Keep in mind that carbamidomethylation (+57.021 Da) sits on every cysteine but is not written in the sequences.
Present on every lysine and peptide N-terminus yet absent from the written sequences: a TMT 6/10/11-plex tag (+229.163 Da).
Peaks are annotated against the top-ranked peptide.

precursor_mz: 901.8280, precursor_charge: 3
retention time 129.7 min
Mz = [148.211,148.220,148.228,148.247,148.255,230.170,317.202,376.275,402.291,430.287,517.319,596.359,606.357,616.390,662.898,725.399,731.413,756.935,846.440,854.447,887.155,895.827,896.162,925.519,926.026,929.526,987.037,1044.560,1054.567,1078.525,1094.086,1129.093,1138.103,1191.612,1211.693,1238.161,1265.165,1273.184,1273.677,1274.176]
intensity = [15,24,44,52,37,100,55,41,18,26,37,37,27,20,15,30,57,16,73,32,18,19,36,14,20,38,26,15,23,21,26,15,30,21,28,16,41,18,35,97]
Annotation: y1 at 376.275, y3 at 596.359, y4 at 725.399, y5 at 854.447, y6 at 1211.693, y6(2+) at 606.357, y7(2+) at 662.898, y9(2+) at 756.935, y12(2+) at 929.526, y13(2+) at 987.037, y14(2+) at 1044.560, y15(2+) at 1094.086, b1 at 317.202, b2 at 430.287, b3 at 517.319, b4 at 616.390, b5 at 731.413, b6 at 846.440, b8 at 1078.525, b9 at 1191.612, b13(2+) at 925.519, b15(2+) at 1054.567, y16-NH3(2+) at 1129.093, a2 at 402.291, p-H2O(3+) at 895.827, p-NH3(3+) at 896.162, cleaved tag at 230.170, b13(2+)+i at 926.026
Best match: SLSVDDMTLSTLKEEGYK 99%
Mods: only the fixed ones
Calculated mass: 2702.4657 Da
Precursor mass error: -1.3 ppm
Share of listed intensity explained: 68%
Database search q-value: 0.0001
Stretches of unproven order: M7-T8, S10-T11, G16-Y17

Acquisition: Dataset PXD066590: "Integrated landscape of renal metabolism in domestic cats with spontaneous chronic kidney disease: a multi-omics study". Species: Felis catus. Conditions of this sample: material: kidney medulla. Proteins were digested with trypsin. Data acquired on Orbitrap Fusion Lumos.